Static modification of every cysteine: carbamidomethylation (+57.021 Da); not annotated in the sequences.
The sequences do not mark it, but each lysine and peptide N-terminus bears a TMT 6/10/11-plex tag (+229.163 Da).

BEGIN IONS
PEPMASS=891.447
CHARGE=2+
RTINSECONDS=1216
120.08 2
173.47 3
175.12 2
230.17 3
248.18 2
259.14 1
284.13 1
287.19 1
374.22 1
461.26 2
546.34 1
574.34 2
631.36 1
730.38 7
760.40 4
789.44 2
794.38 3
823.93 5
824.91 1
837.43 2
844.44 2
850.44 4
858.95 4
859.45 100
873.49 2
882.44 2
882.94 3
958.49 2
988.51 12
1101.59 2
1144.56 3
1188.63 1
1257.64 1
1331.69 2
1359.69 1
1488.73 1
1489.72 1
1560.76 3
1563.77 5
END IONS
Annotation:
175.12  y1 +R
794.38  y7
287.19  b1 +G
374.22  b2 +S
461.26  b3 +S
574.34  b4 +L
631.36  b5 +G
760.40  b6 +E
873.49  b7 +L
988.51  b8 +D
1101.59  b9 +L
1188.63  b10 +S
1359.69  b12 +GN
259.14  y2-NH3
730.38  y7-CH4SO
958.49  y9-CH4SO
1144.56  y11-CH4SO
1257.64  y12-CH4SO
546.34  a4
1331.69  a12
859.45  precursor-CH4SO^2
882.44  precursor-H2O^2
882.94  precursor-NH3^2
230.17  cleaved tag
Interpretation: GSSLGELDLSGNM(ox)TR - 99%
Mods: oxidation on M13
Elemental formula: C69[13C]4H125N20[15N]O28S
Monoisotopic mass: 1780.8828 Da
Cleavages seen: 12 of 14
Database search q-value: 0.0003
Species: Chaetomium thermophilum
Measured neutral mass: 1780.879 Da
Stretches of unproven order: G11-N12, M13-T14

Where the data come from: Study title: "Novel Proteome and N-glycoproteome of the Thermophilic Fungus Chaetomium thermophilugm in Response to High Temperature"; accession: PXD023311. Organism of origin: Thermochaetoides thermophila. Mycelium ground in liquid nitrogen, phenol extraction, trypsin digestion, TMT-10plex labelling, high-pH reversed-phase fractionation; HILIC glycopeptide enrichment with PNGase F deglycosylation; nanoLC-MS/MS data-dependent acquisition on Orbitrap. Sample conditions: strain: CGMCC 3.17990; material: mycelium; medium: CCM medium; time: 3 days growth; temperature: 30, 50 and 55 °C mixed in one TMT set; fraction: 18. Proteolysis: trypsin. These are HCD spectra acquired on Q Exactive Plus.